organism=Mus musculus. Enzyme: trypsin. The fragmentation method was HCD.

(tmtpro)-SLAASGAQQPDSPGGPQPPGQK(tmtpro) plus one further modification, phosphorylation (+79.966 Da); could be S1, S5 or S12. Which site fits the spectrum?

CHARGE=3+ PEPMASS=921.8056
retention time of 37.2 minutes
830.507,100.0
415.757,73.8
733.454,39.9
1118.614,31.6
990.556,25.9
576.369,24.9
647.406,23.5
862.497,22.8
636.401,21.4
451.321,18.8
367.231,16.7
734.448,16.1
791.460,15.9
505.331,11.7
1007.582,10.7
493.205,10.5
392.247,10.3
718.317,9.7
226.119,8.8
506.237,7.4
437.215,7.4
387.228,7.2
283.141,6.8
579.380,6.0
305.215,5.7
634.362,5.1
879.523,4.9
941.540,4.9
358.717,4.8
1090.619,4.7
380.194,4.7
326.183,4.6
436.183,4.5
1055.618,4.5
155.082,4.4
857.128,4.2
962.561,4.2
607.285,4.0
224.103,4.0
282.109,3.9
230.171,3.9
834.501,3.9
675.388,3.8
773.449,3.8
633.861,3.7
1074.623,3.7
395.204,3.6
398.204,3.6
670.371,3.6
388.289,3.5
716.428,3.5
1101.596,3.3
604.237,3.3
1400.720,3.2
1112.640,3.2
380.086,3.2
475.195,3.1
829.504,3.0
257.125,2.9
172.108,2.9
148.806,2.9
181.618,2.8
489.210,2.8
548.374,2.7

S12 bears the modification, and the peptide is (tmtpro)-SLAASGAQQPDS(ph)PGGPQPPGQK(tmtpro). Placement on S12 fits b7 at 862.497, b8 at 990.556 and b9 at 1118.614; placement on S5 does not. b3 at 576.369, b8 at 990.556 and b9 at 1118.614: consistent with S12, not with S1.

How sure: firm, 99%
What each peak is: internal-PG at 155.082; internal-QP at 226.119; internal-QQ at 257.125; internal-GPQ at 283.141; intact tag at 305.215; y4-NH3^2+ at 358.717; y4^2+ at 367.231; internal-PDS(ph) at 380.086; internal-GPQP at 380.194; b1 at 392.247; y5^2+ at 415.757; internal-PGGPQ at 437.215; y1 at 451.321; b2 at 505.331; a3 at 548.374; b3 at 576.369; y2 at 579.380; y10^2+ at 633.861; y10^2+ 13C at 634.362; y3 at 636.401; b4 at 647.406; b5-H2O at 716.428; y4 at 733.454; b6-H2O at 773.449; b6 at 791.460; y5 at 830.507; a7 at 834.501; b7 at 862.497; y6-NH3 at 941.540; a8 at 962.561; b8 at 990.556; y7 at 1055.618; a9 at 1090.619; b9-NH3 at 1101.596; y8 at 1112.640; b9 at 1118.614